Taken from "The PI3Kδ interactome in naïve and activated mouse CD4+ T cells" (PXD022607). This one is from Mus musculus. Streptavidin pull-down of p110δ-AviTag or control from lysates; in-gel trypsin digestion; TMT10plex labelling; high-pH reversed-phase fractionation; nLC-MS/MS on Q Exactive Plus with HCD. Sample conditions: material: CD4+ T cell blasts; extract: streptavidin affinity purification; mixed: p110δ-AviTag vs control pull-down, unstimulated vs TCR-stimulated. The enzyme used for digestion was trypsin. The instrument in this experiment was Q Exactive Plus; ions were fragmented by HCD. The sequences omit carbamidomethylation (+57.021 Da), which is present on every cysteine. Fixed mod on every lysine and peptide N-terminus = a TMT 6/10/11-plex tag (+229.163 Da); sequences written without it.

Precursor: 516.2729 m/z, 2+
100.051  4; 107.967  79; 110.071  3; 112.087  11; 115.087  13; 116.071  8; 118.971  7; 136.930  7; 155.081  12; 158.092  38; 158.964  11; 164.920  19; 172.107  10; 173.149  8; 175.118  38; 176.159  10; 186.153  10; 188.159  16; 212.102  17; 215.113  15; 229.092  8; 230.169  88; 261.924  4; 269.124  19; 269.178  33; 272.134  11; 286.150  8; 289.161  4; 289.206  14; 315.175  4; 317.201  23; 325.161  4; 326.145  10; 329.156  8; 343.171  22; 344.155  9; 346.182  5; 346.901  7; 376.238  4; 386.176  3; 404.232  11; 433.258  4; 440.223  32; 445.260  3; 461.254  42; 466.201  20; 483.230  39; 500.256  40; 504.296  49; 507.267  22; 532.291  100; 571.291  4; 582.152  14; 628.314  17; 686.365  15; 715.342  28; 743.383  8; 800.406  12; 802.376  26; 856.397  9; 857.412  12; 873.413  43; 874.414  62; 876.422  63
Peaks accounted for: immonium R-NH3 at 112.087; y1-NH3 at 158.092; y1 at 175.118; internal PGG at 212.102; y2-NH3 at 215.113; internal GGGG at 229.092; whole tag at 230.169; internal PGGG at 269.124; y3-NH3 at 272.134; y7^2 at 286.150; y3 at 289.161; a1 at 289.206; b1 at 317.201; internal PGGGG at 326.145; y4-NH3 at 329.156; y4 at 346.182; a2 at 376.238; y5-NH3 at 386.176; b2 at 404.232; a3 at 433.258; b3 at 461.254; y6-NH3 at 483.230; y6 at 500.256; a4 at 504.296; precursor-H2O^2 at 507.267; b4 at 532.291; y7 at 571.291; y8 at 628.314; b6 at 686.365; y9 at 715.342; b7 at 743.383; b8 at 800.406
Peptide: SSGAPGGGGR (prob. 99%)
Elemental formula: C38[13C]4H71N14[15N]O15
Theoretical neutral mass: 1030.5359 Da
Intensity explained: 55%
Bonds covered: 8 of 9
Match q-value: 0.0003
Source protein: Putative RNA-binding protein 15B (Rbm15b, Q6PHZ5)
Order not shown by the fragments: P5-G6